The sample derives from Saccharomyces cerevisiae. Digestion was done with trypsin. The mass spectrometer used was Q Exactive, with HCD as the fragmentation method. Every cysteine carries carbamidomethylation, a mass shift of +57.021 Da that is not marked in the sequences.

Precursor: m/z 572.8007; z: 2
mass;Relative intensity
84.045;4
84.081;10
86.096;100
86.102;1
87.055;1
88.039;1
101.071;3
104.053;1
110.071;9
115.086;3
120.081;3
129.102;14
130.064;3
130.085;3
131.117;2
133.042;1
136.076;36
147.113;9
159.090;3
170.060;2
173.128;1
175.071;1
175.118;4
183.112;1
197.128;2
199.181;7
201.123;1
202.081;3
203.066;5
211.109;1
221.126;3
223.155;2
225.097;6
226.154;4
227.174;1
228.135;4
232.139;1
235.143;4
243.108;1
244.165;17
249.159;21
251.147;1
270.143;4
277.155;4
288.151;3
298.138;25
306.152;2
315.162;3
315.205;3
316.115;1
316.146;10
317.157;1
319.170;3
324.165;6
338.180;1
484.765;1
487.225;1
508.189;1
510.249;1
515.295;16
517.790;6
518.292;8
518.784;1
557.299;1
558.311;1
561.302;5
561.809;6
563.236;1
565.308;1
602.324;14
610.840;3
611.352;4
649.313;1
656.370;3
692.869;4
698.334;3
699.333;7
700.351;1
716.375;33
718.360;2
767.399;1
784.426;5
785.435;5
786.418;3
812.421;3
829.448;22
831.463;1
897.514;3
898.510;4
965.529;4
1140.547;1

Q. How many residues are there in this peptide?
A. 11 amino acid residues.

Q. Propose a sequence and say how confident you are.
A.
* DSIINSPVSGR, 99%

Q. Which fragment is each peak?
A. y1+ = 175.118, y2+ = 232.139, y3+ = 319.170, y5+ = 515.295, y6+ = 602.324, y7+ = 716.375, y8+ = 829.448, b2+ = 203.066, b3+ = 316.146, y7-NH3+ = 699.333, y8-NH3+ = 812.421, b3-H2O+ = 298.138, a1+ = 88.039, a2+ = 175.071, a3+ = 288.151, internal SI-CO = 173.128, internal SI-H2O = 183.112, internal PV = 197.128, internal II-CO = 199.181, internal SI = 201.123, internal NS = 202.081, internal II = 227.174, internal IN = 228.135, internal INS = 315.162, immonium L/I = 86.096, immonium N = 87.055

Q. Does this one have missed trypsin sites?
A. There are none.

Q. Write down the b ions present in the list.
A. b2 and b3.

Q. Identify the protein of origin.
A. Phosphopantothenoylcysteine decarboxylase subunit SIS2 (SIS2, P36024), residues 42 to 52.